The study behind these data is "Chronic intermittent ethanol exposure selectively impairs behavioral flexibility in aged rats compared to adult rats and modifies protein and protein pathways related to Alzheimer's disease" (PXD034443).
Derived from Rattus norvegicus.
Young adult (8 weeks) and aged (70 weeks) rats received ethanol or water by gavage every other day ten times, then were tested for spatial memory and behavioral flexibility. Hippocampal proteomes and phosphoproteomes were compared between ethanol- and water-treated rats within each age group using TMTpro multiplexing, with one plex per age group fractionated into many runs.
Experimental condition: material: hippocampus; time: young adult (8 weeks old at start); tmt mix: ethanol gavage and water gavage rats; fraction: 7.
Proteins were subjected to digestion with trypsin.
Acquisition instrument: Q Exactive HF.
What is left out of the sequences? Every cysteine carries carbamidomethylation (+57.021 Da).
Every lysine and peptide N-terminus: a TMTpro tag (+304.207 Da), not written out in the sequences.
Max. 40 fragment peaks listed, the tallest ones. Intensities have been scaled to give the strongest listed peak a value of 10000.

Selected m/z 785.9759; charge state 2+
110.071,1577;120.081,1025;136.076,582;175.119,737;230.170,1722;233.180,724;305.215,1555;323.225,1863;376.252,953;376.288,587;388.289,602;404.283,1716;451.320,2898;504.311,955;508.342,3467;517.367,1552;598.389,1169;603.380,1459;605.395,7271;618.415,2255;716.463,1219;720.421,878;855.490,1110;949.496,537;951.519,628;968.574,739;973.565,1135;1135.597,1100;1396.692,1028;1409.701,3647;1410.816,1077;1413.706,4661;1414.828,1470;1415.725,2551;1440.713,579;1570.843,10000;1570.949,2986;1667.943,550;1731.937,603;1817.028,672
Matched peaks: y1 (451.320), y2 (598.389), y5 (855.490), y6 (968.574), b1 (376.252), b2 (504.311), b3 (603.380), b4 (716.463), b7 (973.565), precursor (1570.949), imm. F (120.081), intact tag (305.215)
Top candidate: AQVIAADFK
Confidence in the match: near certain
Modifications: only the fixed ones | Molecular formula: C60[13C]14H121N13[15N]4O19 | Precursor mass error: -0.2 ppm | Share of listed intensity explained: 24% | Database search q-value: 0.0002 | Protein match: Similar to GPI7 (Predicted) (Pigg, A6KPG3) | Residues: 810-818 | Protein's organism: Rattus norvegicus | Residues whose order the peaks leave open: A5-D7